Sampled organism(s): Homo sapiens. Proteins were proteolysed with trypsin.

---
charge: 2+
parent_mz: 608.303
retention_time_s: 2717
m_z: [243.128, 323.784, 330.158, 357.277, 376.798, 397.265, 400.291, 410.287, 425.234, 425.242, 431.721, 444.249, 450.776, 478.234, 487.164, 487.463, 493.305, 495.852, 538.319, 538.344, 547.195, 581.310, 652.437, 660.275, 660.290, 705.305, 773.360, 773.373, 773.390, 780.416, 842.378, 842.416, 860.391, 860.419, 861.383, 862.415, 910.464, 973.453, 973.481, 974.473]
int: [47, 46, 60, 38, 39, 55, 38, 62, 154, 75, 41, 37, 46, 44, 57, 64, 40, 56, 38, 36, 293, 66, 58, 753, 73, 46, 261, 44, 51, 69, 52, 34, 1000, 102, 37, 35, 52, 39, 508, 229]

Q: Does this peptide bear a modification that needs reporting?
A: Yes. Reportable: phosphorylation on Y7.

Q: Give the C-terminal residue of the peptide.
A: Residue: arginine (R).

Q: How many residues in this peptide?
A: Peptide length = 9 residues.

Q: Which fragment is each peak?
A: 425.242 -> b4-H2O | 478.234 -> y7-H2O 2+ | 538.319 -> b5-H2O | 547.195 -> y3 | 660.275 -> y4 | 773.360 -> y5 | 842.378 -> y6-H2O | 860.391 -> y6 | 973.481 -> y7

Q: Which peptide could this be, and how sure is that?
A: ELLSLIY[+79.9663]ER, 0.99

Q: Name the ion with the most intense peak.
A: The ion observed at m/z 860.391 is y6. It represents the last 6 residues (SLIYER), charge 1+.

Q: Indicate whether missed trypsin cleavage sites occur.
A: The peptide contains none.

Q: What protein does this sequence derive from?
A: Bromodomain and WD repeat-containing protein 3 (BRWD3, Q6RI45), residues 1311 to 1319.

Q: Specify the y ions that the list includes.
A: y3, y4, y5, y6 and y7.